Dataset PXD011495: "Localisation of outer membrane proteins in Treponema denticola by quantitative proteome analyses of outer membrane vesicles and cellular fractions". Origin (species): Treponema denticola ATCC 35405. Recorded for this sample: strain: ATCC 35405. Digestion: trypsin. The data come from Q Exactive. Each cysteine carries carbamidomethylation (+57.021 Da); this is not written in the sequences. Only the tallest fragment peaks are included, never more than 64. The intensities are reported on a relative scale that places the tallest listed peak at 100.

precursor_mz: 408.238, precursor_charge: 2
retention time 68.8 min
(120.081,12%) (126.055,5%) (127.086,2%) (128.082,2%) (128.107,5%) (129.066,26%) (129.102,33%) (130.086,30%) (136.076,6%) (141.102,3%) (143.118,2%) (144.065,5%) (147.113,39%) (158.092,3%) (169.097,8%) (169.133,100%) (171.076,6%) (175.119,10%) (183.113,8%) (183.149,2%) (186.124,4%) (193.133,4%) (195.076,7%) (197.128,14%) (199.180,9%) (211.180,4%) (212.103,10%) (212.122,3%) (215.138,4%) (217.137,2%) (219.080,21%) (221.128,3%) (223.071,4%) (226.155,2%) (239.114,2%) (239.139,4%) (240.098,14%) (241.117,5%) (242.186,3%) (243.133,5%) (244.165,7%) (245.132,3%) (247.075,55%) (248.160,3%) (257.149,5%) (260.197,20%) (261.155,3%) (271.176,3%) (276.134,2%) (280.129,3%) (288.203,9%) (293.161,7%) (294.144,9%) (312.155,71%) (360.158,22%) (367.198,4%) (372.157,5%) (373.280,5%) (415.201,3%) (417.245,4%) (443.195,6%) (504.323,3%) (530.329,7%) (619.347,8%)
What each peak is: y1 +K = 147.113, y2 +I = 260.197, y3 +L = 373.280, y4 +M = 504.323, y5 +D = 619.347, b2 +[+26.0157]-AV = 197.128, b3 +D = 312.155, b4 +M = 443.195, y1-H2O = 129.102, y1-NH3 = 130.086, y2-H2O = 242.186, b3-H2O = 294.144, a2 = 169.133, a4 = 415.201, internal-ML-CO = 217.137, internal-DM-CO = 219.080, internal-ML = 245.132, internal-DM = 247.075, internal-DML = 360.158
First choice: [+26.0157]-AVDMLIK (90%)
Modified residues: an acetaldehyde adduct on the N-terminus; Calculated mass: 814.4623 Da; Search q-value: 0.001; Protein match: Glycine reductase complex selenoprotein GrdB2 (grdB-2, Q73KU8); Protein's organism: Treponema denticola